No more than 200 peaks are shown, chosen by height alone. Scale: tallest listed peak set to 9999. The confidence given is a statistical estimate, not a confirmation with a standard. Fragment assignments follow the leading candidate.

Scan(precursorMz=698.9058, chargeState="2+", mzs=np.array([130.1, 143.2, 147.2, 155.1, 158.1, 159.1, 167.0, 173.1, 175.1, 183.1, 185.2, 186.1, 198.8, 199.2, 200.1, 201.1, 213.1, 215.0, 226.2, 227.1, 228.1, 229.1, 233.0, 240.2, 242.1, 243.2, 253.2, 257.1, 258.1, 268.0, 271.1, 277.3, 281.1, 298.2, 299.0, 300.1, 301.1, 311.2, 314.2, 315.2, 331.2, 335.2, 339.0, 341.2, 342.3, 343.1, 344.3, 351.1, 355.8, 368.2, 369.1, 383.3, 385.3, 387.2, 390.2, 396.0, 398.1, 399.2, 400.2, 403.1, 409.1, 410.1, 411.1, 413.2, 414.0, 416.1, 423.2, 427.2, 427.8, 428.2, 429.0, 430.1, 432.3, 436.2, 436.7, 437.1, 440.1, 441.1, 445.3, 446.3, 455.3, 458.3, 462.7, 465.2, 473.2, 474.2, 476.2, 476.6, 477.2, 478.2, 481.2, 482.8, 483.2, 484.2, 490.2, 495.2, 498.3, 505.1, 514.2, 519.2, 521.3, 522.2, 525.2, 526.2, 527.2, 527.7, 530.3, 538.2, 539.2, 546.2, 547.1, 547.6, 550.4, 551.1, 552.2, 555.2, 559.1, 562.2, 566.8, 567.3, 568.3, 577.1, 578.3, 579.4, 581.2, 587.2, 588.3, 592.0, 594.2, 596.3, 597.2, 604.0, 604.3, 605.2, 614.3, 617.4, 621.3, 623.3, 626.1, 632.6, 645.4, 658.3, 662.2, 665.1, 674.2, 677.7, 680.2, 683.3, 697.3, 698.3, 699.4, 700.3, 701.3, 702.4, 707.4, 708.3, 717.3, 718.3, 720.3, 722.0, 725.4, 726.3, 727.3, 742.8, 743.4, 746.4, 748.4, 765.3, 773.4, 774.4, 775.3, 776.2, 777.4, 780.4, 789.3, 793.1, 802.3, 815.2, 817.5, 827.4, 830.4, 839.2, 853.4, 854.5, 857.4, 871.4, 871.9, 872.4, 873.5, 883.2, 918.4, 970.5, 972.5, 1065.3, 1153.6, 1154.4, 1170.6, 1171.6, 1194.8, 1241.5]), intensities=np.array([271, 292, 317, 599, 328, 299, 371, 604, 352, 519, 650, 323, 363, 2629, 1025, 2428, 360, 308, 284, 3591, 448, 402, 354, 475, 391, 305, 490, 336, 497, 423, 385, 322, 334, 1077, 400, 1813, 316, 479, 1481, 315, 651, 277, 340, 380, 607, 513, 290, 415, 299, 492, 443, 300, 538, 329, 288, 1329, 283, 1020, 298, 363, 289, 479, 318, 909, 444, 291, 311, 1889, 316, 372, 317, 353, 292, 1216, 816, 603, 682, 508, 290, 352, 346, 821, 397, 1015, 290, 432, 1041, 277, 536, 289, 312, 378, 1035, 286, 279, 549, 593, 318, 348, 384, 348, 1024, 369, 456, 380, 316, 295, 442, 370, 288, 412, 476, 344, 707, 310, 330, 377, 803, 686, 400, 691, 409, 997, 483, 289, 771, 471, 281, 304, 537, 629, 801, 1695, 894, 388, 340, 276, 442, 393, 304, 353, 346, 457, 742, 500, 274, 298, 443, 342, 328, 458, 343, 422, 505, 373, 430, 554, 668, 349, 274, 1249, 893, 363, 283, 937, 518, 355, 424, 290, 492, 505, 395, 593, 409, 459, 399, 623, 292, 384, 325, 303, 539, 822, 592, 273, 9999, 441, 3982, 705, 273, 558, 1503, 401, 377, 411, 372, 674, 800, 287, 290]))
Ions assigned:
ion	m/z
y1 +K	147.2
y4 +SIE	476.2
y5 +Q	604.3
y7 +GI	774.4
y8 +P	871.4
y8^2+	436.2
y9 +V	970.5
y11 +AE	1170.6
b2 +LL	227.1
b3 +A	298.2
b4 +E	427.2
b5 +V	526.2
b6 +P	623.3
y4-H2O	458.3
y8-H2O	853.4
a2	199.2
a4	399.2
a5	498.3
y5 M+1	605.2
Proposed peptides:
- LLAEVPGIQSIEK, probability 0.99
PTMs: none
Formula: C63H109N15O20
Monoisotopic mass: 1395.7973 Da
Mass error: -0.2 ppm
Share of listed intensity explained: 26%
Bond coverage: 8 of 12
Source protein: ABC transporter related (Tery_2411, Q112E6)
Protein's organism: Trichodesmium erythraeum
Order taken from the database: G7-I8, S10-E12

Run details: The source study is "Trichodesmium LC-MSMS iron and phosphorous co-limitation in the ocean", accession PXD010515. The sample originates from Trichodesmium erythraeum IMS101. Sample conditions: strain: IMS101. The protease here was trypsin. Acquired on Orbitrap Fusion. Fragment m/z values are accurate only to about 0.5.